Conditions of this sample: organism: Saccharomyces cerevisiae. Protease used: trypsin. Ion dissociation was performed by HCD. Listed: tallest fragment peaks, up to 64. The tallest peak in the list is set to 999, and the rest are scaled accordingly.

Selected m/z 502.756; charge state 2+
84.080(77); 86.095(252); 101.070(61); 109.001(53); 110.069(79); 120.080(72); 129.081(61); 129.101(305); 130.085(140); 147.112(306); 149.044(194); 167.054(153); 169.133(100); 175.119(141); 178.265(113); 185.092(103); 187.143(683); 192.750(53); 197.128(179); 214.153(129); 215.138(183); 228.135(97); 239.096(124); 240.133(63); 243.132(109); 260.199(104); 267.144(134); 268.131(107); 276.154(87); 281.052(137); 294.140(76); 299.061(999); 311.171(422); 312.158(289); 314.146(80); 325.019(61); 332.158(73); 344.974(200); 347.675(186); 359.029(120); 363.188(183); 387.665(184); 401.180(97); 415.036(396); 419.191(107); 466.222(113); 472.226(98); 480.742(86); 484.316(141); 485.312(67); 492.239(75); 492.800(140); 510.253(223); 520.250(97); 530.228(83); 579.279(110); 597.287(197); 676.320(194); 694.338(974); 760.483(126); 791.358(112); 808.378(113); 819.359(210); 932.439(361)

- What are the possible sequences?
    PVNPSTFDK - almost certain

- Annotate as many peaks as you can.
  K-NH3 immonium 84.080, F immonium 120.080, y1-H2O 129.101, y1-NH3 130.085, y1 147.112, a2 169.133, b2 197.128, b3-NH3 294.140, b3 311.171, y6(2+) 347.675, y4-H2O 492.239, y4 510.253, b6-NH3 579.279, y5 597.287, y6-H2O 676.320, y6 694.338, y7-NH3 791.358, y7 808.378

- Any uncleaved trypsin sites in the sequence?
  No missed cleavages.

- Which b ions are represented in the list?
  b2 and b3.